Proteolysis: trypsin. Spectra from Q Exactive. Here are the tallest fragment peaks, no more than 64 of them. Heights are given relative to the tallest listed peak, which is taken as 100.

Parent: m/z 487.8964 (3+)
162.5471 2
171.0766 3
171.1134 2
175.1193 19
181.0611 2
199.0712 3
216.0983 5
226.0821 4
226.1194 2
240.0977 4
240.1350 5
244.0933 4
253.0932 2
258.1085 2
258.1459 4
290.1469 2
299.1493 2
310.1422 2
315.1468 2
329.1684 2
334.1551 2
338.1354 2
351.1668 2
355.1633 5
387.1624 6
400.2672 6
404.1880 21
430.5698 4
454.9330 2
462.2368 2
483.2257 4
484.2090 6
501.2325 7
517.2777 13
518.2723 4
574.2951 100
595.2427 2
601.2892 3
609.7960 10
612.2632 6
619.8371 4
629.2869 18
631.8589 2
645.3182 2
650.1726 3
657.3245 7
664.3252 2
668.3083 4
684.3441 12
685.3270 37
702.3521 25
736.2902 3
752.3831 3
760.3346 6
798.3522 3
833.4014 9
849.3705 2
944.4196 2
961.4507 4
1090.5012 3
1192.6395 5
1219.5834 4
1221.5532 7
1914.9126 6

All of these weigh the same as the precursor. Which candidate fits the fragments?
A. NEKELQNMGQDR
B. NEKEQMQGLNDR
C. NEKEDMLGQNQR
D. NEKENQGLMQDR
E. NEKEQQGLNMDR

B, i.e. NEKEQMQGLNDR.

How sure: 99%
Explained peaks: 175.1193 (y1), 290.1469 (y2), 404.1880 (y3), 517.2777 (y4), 574.2951 (y5), 702.3521 (y6), 833.4014 (y7), 961.4507 (y8), 1090.5012 (y9), 609.7960 (y10^2+), 244.0933 (b2), 501.2325 (b4), 629.2869 (b5), 315.1468 (b5^2+), 760.3346 (b6), 387.1624 (y3-NH3), 684.3441 (y6-H2O), 685.3270 (y6-NH3), 944.4196 (y8-NH3), 601.2892 (y10-NH3^2+), 226.0821 (b2-H2O), 355.1633 (b3-NH3), 483.2257 (b4-H2O), 484.2090 (b4-NH3), 612.2632 (b5-NH3), 216.0983 (a2), 171.1134 (internal GL), 240.0977 (internal EQ-H2O), 240.1350 (internal EK-H2O), 258.1085 (internal EQ), 258.1459 (internal EK)